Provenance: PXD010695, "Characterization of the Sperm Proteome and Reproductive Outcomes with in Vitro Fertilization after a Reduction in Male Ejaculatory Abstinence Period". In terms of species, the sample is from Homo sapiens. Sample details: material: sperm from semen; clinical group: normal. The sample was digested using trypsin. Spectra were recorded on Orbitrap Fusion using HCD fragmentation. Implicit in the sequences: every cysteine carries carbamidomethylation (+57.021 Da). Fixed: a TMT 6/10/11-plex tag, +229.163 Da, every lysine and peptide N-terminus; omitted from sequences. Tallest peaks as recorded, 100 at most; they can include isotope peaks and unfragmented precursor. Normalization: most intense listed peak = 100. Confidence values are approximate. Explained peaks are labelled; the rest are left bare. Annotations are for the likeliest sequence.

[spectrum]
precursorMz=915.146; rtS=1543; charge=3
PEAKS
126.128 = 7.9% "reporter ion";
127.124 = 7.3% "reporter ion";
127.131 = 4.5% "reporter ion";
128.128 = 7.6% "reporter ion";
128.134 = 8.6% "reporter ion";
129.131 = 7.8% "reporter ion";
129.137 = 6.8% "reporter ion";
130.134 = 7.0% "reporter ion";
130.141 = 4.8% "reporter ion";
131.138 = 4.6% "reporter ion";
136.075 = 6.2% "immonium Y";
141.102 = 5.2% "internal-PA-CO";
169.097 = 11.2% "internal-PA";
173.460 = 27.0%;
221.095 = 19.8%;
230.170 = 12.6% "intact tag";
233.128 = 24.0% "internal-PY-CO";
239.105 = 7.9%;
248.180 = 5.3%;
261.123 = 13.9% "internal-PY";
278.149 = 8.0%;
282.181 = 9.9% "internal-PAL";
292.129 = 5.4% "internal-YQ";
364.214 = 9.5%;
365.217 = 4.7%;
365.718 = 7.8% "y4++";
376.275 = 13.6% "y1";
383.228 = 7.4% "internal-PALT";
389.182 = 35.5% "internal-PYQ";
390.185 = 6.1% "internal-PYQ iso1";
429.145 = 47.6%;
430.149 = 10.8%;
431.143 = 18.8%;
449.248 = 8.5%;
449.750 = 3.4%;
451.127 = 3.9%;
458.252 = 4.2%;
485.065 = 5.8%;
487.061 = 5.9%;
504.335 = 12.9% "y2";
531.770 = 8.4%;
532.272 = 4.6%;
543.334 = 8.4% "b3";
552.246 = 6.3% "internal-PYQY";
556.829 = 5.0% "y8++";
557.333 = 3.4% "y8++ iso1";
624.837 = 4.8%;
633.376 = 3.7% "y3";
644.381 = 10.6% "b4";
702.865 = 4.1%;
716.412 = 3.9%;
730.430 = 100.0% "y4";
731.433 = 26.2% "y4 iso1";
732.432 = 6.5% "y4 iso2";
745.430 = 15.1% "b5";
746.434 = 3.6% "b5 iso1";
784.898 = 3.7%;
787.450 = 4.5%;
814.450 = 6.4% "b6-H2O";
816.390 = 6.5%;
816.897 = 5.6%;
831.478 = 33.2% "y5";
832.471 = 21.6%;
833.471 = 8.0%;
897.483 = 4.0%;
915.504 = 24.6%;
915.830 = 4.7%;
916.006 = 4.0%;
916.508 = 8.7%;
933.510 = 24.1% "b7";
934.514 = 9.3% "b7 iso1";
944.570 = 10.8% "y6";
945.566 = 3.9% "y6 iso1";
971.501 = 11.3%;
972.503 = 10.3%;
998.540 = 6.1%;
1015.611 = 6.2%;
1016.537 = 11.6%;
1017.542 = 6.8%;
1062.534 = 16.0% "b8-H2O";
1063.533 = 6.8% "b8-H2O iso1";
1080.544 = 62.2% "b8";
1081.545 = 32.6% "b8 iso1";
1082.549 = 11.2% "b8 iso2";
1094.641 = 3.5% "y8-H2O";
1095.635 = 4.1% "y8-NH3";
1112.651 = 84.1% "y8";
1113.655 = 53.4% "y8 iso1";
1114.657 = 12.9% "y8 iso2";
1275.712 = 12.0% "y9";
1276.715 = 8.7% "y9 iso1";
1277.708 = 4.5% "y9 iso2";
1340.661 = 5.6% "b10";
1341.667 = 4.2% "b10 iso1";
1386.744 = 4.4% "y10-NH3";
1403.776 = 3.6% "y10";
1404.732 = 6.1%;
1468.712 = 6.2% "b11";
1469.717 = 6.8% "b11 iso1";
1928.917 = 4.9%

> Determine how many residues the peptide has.
20 residues long.

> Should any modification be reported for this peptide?
Yes. On the peptide: oxidation on M8.

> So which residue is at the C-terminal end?
It is lysine (K).

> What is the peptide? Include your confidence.
ELATTSTM[Oxidation]PYQYPALTPEQK (prob. 0.99)

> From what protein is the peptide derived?
Isoform 2 of Fructose-bisphosphate aldolase A (ALDOA, P04075-2), residues 48 to 67.